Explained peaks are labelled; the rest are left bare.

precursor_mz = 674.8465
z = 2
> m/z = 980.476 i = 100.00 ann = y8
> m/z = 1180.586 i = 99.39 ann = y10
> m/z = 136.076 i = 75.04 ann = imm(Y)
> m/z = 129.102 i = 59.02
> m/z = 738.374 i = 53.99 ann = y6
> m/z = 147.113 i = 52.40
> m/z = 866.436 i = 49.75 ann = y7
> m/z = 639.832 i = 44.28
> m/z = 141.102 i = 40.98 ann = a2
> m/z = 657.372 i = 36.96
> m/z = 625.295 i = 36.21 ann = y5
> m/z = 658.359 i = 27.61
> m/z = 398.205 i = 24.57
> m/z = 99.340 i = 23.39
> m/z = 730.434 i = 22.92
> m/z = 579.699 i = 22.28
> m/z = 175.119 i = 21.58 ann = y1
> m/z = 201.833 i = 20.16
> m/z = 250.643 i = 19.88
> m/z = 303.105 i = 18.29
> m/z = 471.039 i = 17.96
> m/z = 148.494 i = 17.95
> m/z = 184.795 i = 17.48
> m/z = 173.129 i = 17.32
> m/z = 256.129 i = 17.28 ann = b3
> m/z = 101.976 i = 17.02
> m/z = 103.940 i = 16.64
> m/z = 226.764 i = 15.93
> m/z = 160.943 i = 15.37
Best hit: APSLNQLYTGER - almost certain
Modified residues: none | Chemical formula: C58H93N17O20 | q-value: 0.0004 | From protein: TonB-dependent Receptor Plug Domain (SAMN05444388_10947, A0A1M5RXU6) | Protein's organism: Flavobacterium johnsoniae | Precursor neutral mass: 1347.678 Da

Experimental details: Derived from Flavobacterium johnsoniae. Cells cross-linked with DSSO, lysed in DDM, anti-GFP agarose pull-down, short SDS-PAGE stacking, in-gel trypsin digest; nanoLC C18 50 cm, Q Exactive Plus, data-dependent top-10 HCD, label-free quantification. Sample conditions: strain: CJ1827 (streptomycin-resistant derivative of ATCC 17061); material: cell lysate; medium: Casitone Yeast Extract (CYE); extract: anti-GFP co-immunoprecipitation after DSSO cross-linking. The digest was prepared with trypsin. Mass spectrometer: Q Exactive Plus. Fragment m/z values are singly charged equivalents where a charge could be assigned, and as recorded otherwise.